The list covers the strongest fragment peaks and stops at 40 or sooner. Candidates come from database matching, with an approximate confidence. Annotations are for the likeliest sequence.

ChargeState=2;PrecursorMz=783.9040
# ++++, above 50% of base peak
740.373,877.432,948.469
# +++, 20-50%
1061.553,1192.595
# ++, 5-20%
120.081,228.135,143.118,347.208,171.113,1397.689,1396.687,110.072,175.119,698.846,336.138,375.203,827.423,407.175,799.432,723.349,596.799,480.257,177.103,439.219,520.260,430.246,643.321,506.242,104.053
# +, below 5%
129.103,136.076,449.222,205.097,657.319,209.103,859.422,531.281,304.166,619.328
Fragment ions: 175.119: y1, 480.257: y4, 643.321: y5, 740.373: y6, 877.432: y7, 439.219: y7 2+, 948.469: y8, 1061.553: y9, 531.281: y9 2+, 1192.595: y10, 596.799: y10 2+, 1396.687: y12, 698.846: y12 2+, 171.113: b2, 228.135: b3, 375.203: b4, 506.242: b5, 619.328: b6, 827.423: b8, 723.349: y6-NH3, 859.422: y7-H2O, 143.118: a2, 347.208: a4, 799.432: a8, 177.103: int GF-CO, 205.097: int GF, 209.103: int AH, 304.166: int VGF, 336.138: int GFM, 449.222: int GFML, 104.053: imm(M), 110.072: imm(H), 120.081: imm(F), 136.076: imm(Y), 1397.689: y12 iso1
Peptide: AVGFMLAHPYGFTR - near certain, 99%
Modified residues: none
Formula: C74H107N19O17S
Calculated monoisotopic mass: 1565.7813 Da
Error: +7.7 ppm
Intensity explained: 95%
Neutral mass: 1565.793 Da
Stretches of unproven order: A1-V2, G11-T13

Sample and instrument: The biological material was derived from Homo sapiens. Sample details: material: stimulated saliva; extract: LysC and trypsin digest; method: nano-LC C18 reversed phase, Q Exactive HF, top12 DDA HCD. Fragmentation | HCD.